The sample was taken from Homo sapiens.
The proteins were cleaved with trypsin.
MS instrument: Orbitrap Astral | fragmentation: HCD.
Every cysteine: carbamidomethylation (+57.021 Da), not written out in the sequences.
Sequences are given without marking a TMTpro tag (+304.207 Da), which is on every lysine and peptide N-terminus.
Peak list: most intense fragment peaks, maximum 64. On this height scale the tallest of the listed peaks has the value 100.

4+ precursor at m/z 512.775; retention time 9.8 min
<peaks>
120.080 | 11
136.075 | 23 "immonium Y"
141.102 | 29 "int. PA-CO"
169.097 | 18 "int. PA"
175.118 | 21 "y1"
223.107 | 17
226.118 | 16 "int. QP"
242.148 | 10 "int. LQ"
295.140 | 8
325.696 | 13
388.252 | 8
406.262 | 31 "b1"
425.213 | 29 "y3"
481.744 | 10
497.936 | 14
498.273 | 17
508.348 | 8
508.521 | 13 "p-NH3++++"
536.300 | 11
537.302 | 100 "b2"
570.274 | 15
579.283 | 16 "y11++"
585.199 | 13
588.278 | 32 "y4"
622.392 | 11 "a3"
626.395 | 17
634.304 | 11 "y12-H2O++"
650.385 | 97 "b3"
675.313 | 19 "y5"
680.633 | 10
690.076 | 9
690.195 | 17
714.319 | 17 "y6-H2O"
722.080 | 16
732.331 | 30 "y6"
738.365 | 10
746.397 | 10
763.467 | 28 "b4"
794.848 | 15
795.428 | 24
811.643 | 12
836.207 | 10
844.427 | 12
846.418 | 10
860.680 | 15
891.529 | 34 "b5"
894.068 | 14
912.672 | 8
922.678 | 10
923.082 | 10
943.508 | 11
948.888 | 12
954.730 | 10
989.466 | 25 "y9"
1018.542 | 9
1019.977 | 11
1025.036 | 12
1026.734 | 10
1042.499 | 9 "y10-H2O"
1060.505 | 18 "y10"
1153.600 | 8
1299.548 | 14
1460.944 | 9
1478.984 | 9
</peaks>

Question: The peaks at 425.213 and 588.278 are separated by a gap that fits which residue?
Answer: Gap: 163.065 | Match: tyrosine (Y) | Residue mass: 163.063

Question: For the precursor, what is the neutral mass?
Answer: 2047.071 Da, where the mass equals 4 times (m/z − 1.00728).

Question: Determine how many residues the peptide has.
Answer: It contains 16 residues.

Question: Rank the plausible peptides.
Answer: TMLLQPAGSLGSYSYR, high

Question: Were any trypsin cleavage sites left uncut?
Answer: Count: 0.

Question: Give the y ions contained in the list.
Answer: y1, y3, y4, y5, y6, y9, y10 and y11.